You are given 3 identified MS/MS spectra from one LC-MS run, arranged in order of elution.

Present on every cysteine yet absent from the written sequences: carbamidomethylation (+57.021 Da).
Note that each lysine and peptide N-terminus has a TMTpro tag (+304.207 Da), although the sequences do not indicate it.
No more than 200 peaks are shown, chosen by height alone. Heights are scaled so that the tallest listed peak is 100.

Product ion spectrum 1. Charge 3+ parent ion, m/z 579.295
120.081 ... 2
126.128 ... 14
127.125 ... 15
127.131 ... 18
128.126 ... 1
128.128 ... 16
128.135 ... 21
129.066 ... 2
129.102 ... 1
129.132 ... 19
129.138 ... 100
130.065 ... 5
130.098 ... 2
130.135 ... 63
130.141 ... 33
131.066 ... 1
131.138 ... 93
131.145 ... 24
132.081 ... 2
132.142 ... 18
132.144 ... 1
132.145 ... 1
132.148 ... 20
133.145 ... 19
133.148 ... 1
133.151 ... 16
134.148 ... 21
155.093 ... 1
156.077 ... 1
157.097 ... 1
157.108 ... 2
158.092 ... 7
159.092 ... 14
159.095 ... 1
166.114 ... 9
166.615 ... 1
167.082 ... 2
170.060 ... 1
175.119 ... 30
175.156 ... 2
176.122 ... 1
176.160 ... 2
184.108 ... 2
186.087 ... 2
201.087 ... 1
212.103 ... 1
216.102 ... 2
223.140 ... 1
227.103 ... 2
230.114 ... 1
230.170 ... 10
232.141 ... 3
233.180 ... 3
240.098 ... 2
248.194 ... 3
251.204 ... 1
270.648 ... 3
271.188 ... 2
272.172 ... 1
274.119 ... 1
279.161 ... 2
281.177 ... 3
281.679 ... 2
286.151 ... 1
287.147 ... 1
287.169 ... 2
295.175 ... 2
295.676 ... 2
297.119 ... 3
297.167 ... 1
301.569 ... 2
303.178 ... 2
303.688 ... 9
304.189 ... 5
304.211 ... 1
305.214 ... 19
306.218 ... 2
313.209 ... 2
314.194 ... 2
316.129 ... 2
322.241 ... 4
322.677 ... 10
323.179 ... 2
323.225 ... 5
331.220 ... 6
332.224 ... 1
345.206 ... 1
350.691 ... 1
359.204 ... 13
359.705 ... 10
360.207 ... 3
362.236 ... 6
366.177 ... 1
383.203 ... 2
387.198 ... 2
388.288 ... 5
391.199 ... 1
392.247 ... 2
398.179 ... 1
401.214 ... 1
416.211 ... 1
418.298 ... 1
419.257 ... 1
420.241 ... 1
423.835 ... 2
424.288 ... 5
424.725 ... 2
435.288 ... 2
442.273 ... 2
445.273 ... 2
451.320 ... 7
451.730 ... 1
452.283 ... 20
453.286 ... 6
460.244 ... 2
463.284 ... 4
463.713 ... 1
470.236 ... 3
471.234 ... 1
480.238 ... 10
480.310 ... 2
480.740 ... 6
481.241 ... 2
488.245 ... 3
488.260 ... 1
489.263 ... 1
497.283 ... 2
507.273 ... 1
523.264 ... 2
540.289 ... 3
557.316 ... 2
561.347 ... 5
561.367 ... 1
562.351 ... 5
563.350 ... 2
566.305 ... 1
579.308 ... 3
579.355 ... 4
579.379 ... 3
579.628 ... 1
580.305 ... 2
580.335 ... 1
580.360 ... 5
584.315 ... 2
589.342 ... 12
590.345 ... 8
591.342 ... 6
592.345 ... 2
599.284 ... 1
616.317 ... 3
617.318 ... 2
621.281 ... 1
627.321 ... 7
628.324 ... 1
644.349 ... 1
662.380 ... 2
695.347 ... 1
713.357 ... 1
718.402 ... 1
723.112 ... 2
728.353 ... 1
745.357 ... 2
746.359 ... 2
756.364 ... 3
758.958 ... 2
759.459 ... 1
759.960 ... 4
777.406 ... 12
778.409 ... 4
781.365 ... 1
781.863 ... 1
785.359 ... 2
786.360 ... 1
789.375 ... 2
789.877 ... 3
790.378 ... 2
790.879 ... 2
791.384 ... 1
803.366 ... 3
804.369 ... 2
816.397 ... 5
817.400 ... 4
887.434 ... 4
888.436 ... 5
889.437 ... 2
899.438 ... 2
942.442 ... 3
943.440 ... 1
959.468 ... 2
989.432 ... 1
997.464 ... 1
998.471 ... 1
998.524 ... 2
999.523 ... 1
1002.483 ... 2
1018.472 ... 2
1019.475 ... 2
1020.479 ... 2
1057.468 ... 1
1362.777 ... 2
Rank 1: GTQADWESPERR
Conf.: secure, 99%
Could also be: none
Bonds covered: 9 of 11; Source protein: Voltage-dependent R-type calcium channel subunit alpha-1E (Cacna1e, Q07652)
Matched peaks: 126.128 is reporter ion, 127.125 is reporter ion, 127.131 is reporter ion, 128.126 is reporter ion, 128.128 is reporter ion, 128.135 is reporter ion, 129.132 is reporter ion, 129.138 is reporter ion, 130.135 is reporter ion, 130.141 is reporter ion, 131.138 is reporter ion, 131.145 is reporter ion, 132.142 is reporter ion, 132.144 is reporter ion, 132.145 is reporter ion, 132.148 is reporter ion, 133.145 is reporter ion, 133.148 is reporter ion, 133.151 is reporter ion, 134.148 is reporter ion, 157.108 is y(1)-H2O, 158.092 is y(1)-NH3, 159.092 is imm(W), 159.095 is y(1)-NH3 iso1, 166.114 is y(2) 2+, 166.615 is y(2) 2+ iso1, 175.119 is y(1), 176.122 is y(1) iso1, 270.648 is y(4)-NH3 2+, 279.161 is y(4) 2+, 305.214 is tag ion, 306.218 is tag ion iso1, 313.209 is y(2)-H2O, 314.194 is y(2)-NH3, 322.677 is y(5) 2+, 323.179 is y(5) 2+ iso1, 331.220 is y(2), 332.224 is y(2) iso1, 362.236 is b(1), 383.203 is internal PER, 387.198 is y(6) 2+, 435.288 is a(2), 445.273 is b(2)-H2O, 463.284 is b(2), 470.236 is internal SPER, 471.234 is y(7)-H2O 2+, 480.238 is y(7) 2+, 480.740 is y(7) 2+ iso1, 481.241 is y(7) 2+ iso2, 540.289 is y(4)-NH3, 557.316 is y(4), 627.321 is y(5)-NH3, 628.324 is y(5)-NH3 iso1, 644.349 is y(5), 662.380 is b(4), 756.364 is y(6)-NH3, 777.406 is b(5), 778.409 is b(5) iso1, 942.442 is y(7)-NH3, 943.440 is y(7)-NH3 iso1, 959.468 is y(7), 1057.468 is y(8)-NH3

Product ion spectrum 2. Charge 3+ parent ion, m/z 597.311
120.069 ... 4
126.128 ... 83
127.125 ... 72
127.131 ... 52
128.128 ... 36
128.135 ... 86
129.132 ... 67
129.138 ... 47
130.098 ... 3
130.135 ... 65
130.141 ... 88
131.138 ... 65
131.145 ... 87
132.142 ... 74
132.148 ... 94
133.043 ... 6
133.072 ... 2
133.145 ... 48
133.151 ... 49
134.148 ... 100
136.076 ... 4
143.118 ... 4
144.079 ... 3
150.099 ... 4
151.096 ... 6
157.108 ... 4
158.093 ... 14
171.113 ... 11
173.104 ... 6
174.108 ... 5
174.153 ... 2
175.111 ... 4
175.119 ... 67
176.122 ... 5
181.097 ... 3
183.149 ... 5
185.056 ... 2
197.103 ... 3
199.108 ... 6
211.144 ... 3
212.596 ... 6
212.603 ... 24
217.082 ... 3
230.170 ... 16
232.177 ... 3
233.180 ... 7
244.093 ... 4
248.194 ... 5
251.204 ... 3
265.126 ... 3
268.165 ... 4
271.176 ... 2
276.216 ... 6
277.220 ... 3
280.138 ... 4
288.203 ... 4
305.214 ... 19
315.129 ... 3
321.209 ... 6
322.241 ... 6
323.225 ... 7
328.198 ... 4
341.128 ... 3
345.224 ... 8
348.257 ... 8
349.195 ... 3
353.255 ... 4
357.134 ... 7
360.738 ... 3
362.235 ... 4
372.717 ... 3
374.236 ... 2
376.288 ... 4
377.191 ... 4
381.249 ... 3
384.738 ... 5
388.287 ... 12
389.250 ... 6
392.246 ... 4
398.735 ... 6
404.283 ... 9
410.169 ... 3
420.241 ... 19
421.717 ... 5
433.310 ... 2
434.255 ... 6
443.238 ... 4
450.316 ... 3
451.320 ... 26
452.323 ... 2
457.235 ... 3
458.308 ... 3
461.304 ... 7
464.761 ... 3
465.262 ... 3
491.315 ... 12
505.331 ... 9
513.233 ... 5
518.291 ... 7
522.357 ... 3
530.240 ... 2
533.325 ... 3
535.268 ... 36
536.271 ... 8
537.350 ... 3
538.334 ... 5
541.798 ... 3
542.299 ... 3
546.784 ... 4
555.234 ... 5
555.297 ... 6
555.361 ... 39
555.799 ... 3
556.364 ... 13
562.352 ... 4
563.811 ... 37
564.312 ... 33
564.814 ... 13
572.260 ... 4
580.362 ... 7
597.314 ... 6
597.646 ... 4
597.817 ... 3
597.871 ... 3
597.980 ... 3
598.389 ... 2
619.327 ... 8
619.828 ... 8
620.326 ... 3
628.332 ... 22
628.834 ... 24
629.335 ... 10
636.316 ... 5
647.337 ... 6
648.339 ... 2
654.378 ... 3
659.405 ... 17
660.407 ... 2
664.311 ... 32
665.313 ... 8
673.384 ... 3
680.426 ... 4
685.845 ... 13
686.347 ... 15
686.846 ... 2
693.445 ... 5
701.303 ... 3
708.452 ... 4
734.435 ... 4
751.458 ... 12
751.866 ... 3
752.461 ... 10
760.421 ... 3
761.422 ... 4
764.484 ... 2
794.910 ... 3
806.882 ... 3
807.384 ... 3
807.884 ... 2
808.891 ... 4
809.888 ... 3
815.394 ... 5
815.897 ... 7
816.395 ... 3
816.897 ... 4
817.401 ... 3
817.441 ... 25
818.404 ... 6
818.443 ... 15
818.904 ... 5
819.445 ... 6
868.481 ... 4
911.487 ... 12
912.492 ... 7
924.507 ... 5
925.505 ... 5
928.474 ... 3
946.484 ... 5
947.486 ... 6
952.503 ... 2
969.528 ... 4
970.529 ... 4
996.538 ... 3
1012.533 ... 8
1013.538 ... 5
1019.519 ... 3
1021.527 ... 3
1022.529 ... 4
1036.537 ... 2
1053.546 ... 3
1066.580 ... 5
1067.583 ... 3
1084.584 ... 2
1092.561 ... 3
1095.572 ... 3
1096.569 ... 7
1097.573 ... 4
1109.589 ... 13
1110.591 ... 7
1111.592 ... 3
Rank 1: DDEPTCGRPLGIR
Conf.: secure, 99%
Could also be: none
Bonds covered: 9 of 12
Matched peaks: 126.128 is reporter ion, 127.125 is reporter ion, 127.131 is reporter ion, 128.128 is reporter ion, 128.135 is reporter ion, 129.132 is reporter ion, 129.138 is reporter ion, 130.135 is reporter ion, 130.141 is reporter ion, 131.138 is reporter ion, 131.145 is reporter ion, 132.142 is reporter ion, 132.148 is reporter ion, 133.043 is imm(C(cam)), 133.145 is reporter ion, 133.151 is reporter ion, 134.148 is reporter ion, 143.118 is internal LG-CO, 157.108 is y(1)-H2O, 158.093 is y(1)-NH3, 171.113 is internal LG, 175.119 is y(1), 176.122 is y(1) iso1, 181.097 is internal PT-H2O, 183.149 is internal PL-CO, 199.108 is internal PT, 211.144 is internal PL, 268.165 is internal PLG, 271.176 is y(2)-NH3, 288.203 is y(2), 305.214 is tag ion, 328.198 is y(3)-NH3, 345.224 is y(3), 381.249 is internal PLGI, 392.246 is a(1), 420.241 is b(1), 458.308 is y(4), 464.761 is y(8) 2+, 465.262 is y(8) 2+ iso1, 535.268 is b(2), 536.271 is b(2) iso1, 538.334 is y(5)-NH3, 555.297 is y(10)-NH3 2+, 555.361 is y(5), 555.799 is y(10)-NH3 2+ iso1, 556.364 is y(5) iso1, 563.811 is y(10) 2+, 564.312 is y(10) 2+ iso1, 564.814 is y(10) 2+ iso2, 572.260 is internal PTCGR, 597.314 is parent 3+, 597.646 is parent 3+ iso1, 597.980 is parent 3+ iso2, 619.327 is y(11)-H2O 2+, 619.828 is y(11)-H2O 2+ iso1, 620.326 is y(11)-H2O 2+ iso2, 628.332 is y(11) 2+, 628.834 is y(11) 2+ iso1, 629.335 is y(11) 2+ iso2, 636.316 is a(3), 664.311 is b(3), 665.313 is b(3) iso1, 685.845 is y(12) 2+, 686.347 is y(12) 2+ iso1, 686.846 is y(12) 2+ iso2, 751.458 is y(7)-NH3, 751.866 is b(11) 2+, 752.461 is y(7)-NH3 iso1, 911.487 is y(8)-NH3, 912.492 is y(8)-NH3 iso1, 1012.533 is y(9)-NH3, 1013.538 is y(9)-NH3 iso1, 1109.589 is y(10)-NH3, 1110.591 is y(10)-NH3 iso1, 1111.592 is y(10)-NH3 iso2

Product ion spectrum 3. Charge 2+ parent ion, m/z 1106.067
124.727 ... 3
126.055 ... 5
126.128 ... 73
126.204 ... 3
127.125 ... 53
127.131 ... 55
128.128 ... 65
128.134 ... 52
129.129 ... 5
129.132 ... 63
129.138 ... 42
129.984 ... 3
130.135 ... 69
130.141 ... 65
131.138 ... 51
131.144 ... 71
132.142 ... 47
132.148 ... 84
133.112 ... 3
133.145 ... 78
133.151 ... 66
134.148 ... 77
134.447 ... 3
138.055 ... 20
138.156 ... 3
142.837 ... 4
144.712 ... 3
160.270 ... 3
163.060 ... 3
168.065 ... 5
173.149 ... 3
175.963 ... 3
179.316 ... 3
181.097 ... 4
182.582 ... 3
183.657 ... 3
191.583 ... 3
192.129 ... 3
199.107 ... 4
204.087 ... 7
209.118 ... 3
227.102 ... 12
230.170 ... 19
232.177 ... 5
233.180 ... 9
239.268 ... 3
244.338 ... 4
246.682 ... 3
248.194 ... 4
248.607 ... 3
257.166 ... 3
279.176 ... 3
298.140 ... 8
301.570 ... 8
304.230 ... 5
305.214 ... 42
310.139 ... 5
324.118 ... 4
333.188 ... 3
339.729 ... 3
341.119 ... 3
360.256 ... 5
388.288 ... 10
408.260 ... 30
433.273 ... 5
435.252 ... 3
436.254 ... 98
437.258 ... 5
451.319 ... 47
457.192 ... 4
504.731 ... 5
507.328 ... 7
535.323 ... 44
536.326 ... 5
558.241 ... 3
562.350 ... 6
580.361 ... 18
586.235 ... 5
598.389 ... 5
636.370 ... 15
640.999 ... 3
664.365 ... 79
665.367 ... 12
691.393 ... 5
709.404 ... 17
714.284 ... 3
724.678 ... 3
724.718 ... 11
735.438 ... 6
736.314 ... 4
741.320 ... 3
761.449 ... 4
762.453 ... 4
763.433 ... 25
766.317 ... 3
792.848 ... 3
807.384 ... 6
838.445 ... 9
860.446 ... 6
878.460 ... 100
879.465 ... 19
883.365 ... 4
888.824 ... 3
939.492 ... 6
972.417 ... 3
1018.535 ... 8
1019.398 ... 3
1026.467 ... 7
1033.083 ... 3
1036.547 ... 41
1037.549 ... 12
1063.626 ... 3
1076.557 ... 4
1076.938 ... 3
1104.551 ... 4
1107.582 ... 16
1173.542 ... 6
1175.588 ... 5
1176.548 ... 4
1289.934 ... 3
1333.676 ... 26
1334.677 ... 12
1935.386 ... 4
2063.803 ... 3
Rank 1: MVEVDPEAPTEEEK
Conf.: secure, 99%
Could also be: none
Bonds covered: 11 of 13; Source protein: Inositol-trisphosphate 3-kinase B (Itpkb, P42335)
Matched peaks: 126.128 is reporter ion, 127.125 is reporter ion, 127.131 is reporter ion, 128.128 is reporter ion, 128.134 is reporter ion, 129.129 is reporter ion, 129.132 is reporter ion, 129.138 is reporter ion, 130.135 is reporter ion, 130.141 is reporter ion, 131.138 is reporter ion, 131.144 is reporter ion, 132.142 is reporter ion, 132.148 is reporter ion, 133.145 is reporter ion, 133.151 is reporter ion, 134.148 is reporter ion, 181.097 is internal PT-H2O, 199.107 is internal PT, 227.102 is internal PE, 298.140 is internal PEA, 305.214 is tag ion, 408.260 is a(1), 436.254 is b(1), 437.258 is b(1) iso1, 451.319 is y(1), 457.192 is internal PTEE, 507.328 is a(2), 535.323 is b(2), 536.326 is b(2) iso1, 562.350 is y(2)-H2O, 580.361 is y(2), 586.235 is internal PTEEE, 636.370 is a(3), 664.365 is b(3), 665.367 is b(3) iso1, 691.393 is y(3)-H2O, 709.404 is y(3), 735.438 is a(4), 763.433 is b(4), 838.445 is y(4), 860.446 is b(5)-H2O, 878.460 is b(5), 879.465 is b(5) iso1, 939.492 is y(5), 1018.535 is y(6)-H2O, 1036.547 is y(6), 1037.549 is y(6) iso1, 1175.588 is b(8), 1333.676 is y(9), 1334.677 is y(9) iso1

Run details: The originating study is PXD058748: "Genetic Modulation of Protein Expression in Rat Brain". The analysed material came from Rattus norvegicus. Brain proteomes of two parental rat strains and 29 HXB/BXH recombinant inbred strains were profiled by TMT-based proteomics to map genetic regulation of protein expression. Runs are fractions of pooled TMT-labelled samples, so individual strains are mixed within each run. Enzymatic digestion was performed using trypsin. Fragmentation was carried out by HCD, with Orbitrap Fusion as the instrument.